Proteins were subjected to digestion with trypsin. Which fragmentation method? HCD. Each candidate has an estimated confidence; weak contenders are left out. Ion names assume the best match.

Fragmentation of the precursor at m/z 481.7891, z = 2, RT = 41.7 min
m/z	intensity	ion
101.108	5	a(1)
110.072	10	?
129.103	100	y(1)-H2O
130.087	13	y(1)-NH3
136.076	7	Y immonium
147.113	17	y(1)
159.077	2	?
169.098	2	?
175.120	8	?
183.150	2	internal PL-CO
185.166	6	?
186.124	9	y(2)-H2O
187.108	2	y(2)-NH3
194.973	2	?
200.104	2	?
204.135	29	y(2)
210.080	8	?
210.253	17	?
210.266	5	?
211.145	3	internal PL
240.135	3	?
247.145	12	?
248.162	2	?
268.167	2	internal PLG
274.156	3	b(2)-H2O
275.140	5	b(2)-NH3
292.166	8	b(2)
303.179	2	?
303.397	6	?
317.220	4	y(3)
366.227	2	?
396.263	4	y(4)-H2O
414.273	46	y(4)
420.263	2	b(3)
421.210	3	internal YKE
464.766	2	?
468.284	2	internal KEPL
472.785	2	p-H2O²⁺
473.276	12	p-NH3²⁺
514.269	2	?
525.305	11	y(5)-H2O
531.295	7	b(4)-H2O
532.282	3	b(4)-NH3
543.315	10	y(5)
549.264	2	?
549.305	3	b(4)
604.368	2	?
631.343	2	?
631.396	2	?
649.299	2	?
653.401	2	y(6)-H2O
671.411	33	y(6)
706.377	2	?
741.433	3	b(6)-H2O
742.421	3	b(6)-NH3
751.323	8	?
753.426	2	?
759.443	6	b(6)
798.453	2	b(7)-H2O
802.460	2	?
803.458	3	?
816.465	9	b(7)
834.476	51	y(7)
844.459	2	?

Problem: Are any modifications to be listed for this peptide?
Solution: The answer is no.

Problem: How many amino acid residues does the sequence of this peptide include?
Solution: Residue count: 8.

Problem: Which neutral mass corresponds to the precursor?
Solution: From (m/z − 1.00728) × 2 we get 961.564 Da.

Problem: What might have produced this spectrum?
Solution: KYKEPLGK
Confidence: 0.99
Close rivals: none

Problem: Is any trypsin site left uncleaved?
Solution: Cleavage did not occur after K1 and K3; the total is 2.